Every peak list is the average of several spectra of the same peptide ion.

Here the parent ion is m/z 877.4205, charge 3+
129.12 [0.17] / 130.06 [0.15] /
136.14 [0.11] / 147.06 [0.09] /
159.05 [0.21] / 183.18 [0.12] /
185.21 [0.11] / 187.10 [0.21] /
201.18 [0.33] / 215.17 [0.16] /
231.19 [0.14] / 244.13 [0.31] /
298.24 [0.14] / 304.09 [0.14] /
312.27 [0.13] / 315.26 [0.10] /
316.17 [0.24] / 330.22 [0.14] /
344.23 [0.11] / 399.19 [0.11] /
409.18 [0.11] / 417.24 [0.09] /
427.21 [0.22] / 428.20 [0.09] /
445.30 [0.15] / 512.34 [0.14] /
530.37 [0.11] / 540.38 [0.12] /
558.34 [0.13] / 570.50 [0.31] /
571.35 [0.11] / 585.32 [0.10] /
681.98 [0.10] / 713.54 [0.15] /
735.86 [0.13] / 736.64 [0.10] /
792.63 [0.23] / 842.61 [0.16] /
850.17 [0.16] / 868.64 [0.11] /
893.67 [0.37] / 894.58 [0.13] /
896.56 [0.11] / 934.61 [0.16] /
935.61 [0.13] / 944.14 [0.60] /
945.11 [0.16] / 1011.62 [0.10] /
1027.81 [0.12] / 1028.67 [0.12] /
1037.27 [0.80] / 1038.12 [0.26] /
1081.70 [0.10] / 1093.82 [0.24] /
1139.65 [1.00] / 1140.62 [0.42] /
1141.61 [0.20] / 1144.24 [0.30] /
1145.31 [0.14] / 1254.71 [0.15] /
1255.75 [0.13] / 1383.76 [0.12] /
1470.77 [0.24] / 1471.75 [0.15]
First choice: DN[+0.9840]LTLWTSDISEDPAEEIREAPK
Conf.: 99%
Alternative assignments: none close
Elemental formula: C113H176N28O44; Calculated monoisotopic mass: 2629.2395 Da; Cleavages seen: 17 of 22; Residues whose order the peaks leave open: D1-N2, P14-E16, I18-E20
Peak assignments: y1 147.06 | y2 244.13 | y3 315.26 | y6 713.54 | y7 842.61 | y10 1139.65 | y10++ 570.50 | y11 1254.71 | y12 1383.76 | y13 1470.77 | y13++ 735.86 | y14++ 792.63 | y15++ 850.17 | y16++ 893.67 | y17++ 944.14 | y18++ 1037.27 | y19++ 1093.82 | y20++ 1144.24 | b2 231.19 | b3 344.23 | b4 445.30 | b5 558.34 | y1-H2O 129.12 | y3-NH3 298.24 | b5-H2O 540.38 | a3 316.17 | a4 417.24 | a5 530.37 | b4-H2O or y4-NH3 427.21 | immonium W 159.05 | y10 13C 1140.62 | y11 13C 1255.75 | y13 13C 1471.75

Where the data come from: Taxon: Zea mays. Ion dissociation was performed by HCD. Low-resolution MS/MS; allow 0.5 m/z on fragment masses.